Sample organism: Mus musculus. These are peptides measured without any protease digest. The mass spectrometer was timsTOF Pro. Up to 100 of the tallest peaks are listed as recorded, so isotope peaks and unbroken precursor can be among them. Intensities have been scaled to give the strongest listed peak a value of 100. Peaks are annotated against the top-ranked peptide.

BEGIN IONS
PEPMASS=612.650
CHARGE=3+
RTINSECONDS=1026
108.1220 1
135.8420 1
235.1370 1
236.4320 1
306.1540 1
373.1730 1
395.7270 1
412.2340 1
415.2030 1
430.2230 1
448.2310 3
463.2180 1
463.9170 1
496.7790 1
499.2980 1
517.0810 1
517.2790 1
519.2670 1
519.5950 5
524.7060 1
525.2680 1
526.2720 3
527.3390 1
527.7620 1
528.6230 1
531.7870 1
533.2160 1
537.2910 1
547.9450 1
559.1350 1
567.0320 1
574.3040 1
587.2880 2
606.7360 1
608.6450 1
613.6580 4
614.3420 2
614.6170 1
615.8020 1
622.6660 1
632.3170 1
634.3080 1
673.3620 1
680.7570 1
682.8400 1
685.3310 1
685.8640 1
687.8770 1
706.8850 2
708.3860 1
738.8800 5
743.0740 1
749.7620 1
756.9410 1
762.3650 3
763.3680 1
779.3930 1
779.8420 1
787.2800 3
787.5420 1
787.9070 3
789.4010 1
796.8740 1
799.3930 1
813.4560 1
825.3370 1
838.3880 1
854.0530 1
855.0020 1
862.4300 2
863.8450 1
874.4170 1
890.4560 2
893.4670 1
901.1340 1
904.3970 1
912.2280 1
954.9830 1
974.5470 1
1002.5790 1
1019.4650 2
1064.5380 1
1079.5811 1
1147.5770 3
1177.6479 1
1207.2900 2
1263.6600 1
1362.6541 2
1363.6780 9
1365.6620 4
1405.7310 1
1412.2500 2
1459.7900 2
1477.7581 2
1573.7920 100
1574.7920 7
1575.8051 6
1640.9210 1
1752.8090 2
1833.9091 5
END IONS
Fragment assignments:
- 448.23: y3
- 634.31: y4
- 762.37: y5
- 890.46: y6
- 1147.58: y8
- 574.30: y8++
- 1363.68: y10
- 738.88: y11++
- 1573.79: y12
- 430.22: y3-H2O
- 373.17: y5-NH3++
- 685.86: b11-H2O++
- 763.37: y5 isotope
- 1574.79: y12 isotope
- 1575.81: y12 2nd isotope
Plausible peptides:
1. YVPLTDKEKQWSRW	99%
Molecular formula: C86H126N22O23
Bond coverage: 8 of 13
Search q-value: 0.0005
Source protein: Protein-L-isoaspartate(D-aspartate) O-methyltransferase (Pcmt1, P23506)
Location: 213-226
Order not fixed by the main ion series: Y1-V2, T5-D6, K7-E8, S12-W14